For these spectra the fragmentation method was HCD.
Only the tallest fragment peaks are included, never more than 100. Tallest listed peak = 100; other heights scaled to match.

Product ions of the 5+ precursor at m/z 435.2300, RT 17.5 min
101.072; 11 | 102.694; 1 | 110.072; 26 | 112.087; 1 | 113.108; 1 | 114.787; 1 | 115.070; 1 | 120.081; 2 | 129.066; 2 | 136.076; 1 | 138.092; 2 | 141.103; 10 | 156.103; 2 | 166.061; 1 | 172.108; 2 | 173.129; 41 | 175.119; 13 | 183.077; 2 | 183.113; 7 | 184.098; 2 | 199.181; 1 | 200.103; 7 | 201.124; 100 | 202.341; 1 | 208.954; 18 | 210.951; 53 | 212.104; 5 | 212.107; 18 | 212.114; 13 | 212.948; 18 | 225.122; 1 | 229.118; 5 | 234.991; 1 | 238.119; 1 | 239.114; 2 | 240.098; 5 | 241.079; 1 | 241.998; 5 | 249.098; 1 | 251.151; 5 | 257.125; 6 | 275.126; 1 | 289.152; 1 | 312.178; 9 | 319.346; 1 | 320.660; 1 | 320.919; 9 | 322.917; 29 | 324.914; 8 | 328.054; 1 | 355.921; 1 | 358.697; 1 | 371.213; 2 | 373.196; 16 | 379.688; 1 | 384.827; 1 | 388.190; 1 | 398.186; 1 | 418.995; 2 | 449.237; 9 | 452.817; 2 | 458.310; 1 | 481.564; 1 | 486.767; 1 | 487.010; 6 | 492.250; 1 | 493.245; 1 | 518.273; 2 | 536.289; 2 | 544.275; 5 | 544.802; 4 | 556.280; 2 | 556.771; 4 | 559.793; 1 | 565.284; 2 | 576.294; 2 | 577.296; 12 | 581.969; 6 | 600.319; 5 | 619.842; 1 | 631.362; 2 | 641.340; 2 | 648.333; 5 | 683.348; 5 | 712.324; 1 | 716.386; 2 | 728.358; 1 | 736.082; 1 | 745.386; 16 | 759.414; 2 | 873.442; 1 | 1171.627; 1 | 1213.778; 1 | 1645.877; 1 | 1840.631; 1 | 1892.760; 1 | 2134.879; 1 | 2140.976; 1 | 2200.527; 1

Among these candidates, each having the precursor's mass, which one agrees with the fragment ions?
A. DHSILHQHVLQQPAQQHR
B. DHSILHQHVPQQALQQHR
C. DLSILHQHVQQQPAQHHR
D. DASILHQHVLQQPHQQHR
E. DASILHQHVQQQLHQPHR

Answer: C
The matched b and y ions number 3 for A, 3 for B, 16 for C, 3 for D and 4 for E.

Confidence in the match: 99%
Ions assigned: [(175.12, "y1+"), (312.18, "y2+"), (449.24, "y3+"), (225.12, "y3++"), (577.30, "y4+"), (289.15, "y4++"), (648.33, "y5+"), (745.39, "y6+"), (373.20, "y6++"), (873.44, "y7+"), (565.28, "y9++"), (683.35, "y11++"), (544.28, "y13+++"), (581.97, "y14+++"), (229.12, "b2+"), (1171.63, "b10+"), (728.36, "y6-NH3+"), (556.77, "y9-NH3++"), (641.34, "b11-H2O++"), (201.12, "a2+"), (101.07, "Q immonium"), (110.07, "H immonium"), (112.09, "R-NH3 immonium")]